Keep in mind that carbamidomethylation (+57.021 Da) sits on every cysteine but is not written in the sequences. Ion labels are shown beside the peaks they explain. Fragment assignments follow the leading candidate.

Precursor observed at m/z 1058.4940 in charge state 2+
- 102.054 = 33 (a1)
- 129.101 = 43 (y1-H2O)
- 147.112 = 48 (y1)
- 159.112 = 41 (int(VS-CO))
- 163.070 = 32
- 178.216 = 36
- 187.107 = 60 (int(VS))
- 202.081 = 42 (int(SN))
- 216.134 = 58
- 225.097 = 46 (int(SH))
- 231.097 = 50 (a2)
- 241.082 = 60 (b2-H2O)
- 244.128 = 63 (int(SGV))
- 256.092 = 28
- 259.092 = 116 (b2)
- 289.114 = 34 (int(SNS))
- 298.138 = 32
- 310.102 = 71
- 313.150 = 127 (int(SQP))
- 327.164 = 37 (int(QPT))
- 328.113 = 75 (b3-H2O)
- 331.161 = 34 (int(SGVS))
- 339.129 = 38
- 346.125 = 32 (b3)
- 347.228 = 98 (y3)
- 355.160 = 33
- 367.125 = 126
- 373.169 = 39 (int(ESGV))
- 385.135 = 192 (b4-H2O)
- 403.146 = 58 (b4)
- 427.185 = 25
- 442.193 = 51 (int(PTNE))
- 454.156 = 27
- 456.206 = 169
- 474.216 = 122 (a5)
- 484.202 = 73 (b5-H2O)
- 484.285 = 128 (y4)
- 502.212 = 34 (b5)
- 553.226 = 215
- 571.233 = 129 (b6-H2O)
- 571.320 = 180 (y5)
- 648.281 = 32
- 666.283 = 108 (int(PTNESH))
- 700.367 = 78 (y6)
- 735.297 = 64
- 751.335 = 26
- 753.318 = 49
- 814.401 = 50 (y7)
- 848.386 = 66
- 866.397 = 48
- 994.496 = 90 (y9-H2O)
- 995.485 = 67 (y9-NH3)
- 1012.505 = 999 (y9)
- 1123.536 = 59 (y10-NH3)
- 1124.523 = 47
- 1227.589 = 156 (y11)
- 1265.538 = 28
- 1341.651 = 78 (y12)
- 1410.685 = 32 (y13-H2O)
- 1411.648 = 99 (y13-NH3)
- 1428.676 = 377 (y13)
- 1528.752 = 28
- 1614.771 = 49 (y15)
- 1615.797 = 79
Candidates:
1) EESGVSVSNSQPTNESHSIK | high
Modifications: none
Share of listed intensity explained: 76%
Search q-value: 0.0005
Order not shown by the fragments: S6-V7, S10-Q11, P12-T13, S18-I19

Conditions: Sample details: material: cells. Proteolysis was carried out with trypsin. Mass spectrometer: Orbitrap Fusion Lumos.